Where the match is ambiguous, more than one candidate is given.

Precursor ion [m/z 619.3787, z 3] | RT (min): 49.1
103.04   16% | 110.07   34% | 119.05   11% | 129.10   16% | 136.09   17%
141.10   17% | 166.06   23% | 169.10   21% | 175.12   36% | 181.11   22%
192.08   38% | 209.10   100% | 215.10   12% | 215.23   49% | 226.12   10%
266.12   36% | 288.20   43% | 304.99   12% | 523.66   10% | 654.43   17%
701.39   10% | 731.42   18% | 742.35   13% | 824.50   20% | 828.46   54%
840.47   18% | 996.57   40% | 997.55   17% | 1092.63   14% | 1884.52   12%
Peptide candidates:
#1 AHGVAVVILEGRPIGLVR	60%
Assigned peaks: b2 (209.10), b3 (266.12), y1 (175.12), imm. H (110.07), a2 (181.11), y16++ (824.50), y6 (654.43), y10-NH3 (1092.63)

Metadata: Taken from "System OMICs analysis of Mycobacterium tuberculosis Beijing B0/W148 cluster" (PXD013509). Sample origin: Mycobacterium tuberculosis. The proteins were cleaved with trypsin. The data come from Q Exactive.